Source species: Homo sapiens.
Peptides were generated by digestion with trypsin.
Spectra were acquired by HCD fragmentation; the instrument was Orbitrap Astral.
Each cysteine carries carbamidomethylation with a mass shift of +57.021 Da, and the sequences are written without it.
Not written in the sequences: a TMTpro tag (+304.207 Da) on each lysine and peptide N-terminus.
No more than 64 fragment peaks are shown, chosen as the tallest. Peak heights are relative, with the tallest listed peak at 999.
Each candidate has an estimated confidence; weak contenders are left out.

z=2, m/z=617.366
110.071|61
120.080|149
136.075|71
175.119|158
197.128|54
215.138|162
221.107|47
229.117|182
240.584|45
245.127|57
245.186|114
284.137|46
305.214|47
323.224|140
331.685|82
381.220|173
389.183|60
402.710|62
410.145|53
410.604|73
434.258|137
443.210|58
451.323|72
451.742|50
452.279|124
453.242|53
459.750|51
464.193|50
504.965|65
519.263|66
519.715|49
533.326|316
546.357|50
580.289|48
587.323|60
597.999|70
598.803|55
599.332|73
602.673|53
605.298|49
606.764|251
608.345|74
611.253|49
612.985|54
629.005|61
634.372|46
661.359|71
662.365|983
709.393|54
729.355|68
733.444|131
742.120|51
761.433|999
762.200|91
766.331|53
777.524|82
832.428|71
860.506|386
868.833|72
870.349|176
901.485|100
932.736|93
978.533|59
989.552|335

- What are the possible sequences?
  1. EVEVVEII (98%)

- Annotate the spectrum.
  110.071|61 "?"
120.080|149 "?"
136.075|71 "?"
175.119|158 "?"
197.128|54 "?"
215.138|162 "?"
221.107|47 "?"
229.117|182 "internal VE"
240.584|45 "?"
245.127|57 "?"
245.186|114 "y2"
284.137|46 "?"
305.214|47 "whole tag"
323.224|140 "?"
331.685|82 "?"
381.220|173 "?"
389.183|60 "?"
402.710|62 "?"
410.145|53 "?"
410.604|73 "?"
434.258|137 "b1"
443.210|58 "?"
451.323|72 "?"
451.742|50 "?"
452.279|124 "?"
453.242|53 "?"
459.750|51 "?"
464.193|50 "?"
504.965|65 "?"
519.263|66 "?"
519.715|49 "?"
533.326|316 "b2"
546.357|50 "?"
580.289|48 "?"
587.323|60 "?"
597.999|70 "?"
598.803|55 "?"
599.332|73 "?"
602.673|53 "?"
605.298|49 "?"
606.764|251 "?"
608.345|74 "?"
611.253|49 "?"
612.985|54 "?"
629.005|61 "?"
634.372|46 "a3"
661.359|71 "?"
662.365|983 "b3"
709.393|54 "?"
729.355|68 "?"
733.444|131 "a4"
742.120|51 "?"
761.433|999 "b4"
762.200|91 "?"
766.331|53 "?"
777.524|82 "?"
832.428|71 "?"
860.506|386 "b5"
868.833|72 "?"
870.349|176 "?"
901.485|100 "?"
932.736|93 "?"
978.533|59 "?"
989.552|335 "b6"

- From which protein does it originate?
  Major vault protein (MVP, Q14764), residues 156 to 163.